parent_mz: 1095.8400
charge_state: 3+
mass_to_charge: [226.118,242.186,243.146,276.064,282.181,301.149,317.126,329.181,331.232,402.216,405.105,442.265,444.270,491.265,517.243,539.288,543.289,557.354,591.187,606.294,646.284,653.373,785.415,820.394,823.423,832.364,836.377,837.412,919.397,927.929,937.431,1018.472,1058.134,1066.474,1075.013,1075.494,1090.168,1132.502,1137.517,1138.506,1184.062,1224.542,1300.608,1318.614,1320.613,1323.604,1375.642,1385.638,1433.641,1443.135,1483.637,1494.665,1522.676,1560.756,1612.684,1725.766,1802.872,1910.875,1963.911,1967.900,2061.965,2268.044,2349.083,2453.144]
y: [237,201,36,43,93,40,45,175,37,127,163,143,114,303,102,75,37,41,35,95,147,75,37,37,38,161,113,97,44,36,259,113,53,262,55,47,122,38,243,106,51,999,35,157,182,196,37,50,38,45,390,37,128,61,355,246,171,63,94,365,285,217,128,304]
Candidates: {"LKC(+57.02)DEWSVNSVGK(+57.02)IEC(+57.02)VSAETTEDC(+57.02)IAK": 0.90}
Mods: carbamidomethylation on C3, carbamidomethylation on K13, carbamidomethylation on C16 and carbamidomethylation on C25
Calculated monoisotopic mass: 3284.4999 Da
Cleavages seen: 22 of 27
Species: Homo sapiens
Neutral mass: 3284.498 Da
Order not fixed by the main ion series: L1-K2, S10-V11, T22-E23, I26-K28
Fragment assignments: 242.186 b2, 243.146 int GK(+57.02), 276.064 int C(+57.02)D, 301.149 int SVN, 331.232 y3, 402.216 b3, 405.105 int C(+57.02)DE, 491.265 y4, 517.243 b4, 591.187 int C(+57.02)DEW, 606.294 y5, 646.284 b5, 832.364 b6, 836.377 y7, 837.412 b14++, 919.397 b7, 937.431 y8, 1018.472 b8, 1066.474 y9, 1075.013 b18++, 1090.168 parent-NH3+++, 1132.502 b9, 1137.517 y10, 1184.062 y21++, 1224.542 y11, 1300.608 b11-H2O, 1318.614 b11, 1320.613 y23++, 1323.604 y12, 1375.642 b12, 1433.641 y25-H2O++, 1483.637 y13, 1522.676 y26++, 1560.756 b13, 1612.684 y14, 1725.766 y15, 1802.872 b15, 1910.875 y16, 1967.900 y17, 2061.965 b17, 2268.044 y20, 2349.083 b20

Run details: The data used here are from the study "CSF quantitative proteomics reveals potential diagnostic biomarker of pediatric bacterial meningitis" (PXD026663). The sample was sourced from Homo sapiens. Sample details: material: cerebrospinal fluid. Protease used: trypsin. MS instrument: Q Exactive. Fragments with a clear isotope pattern were recalculated as singly charged ions.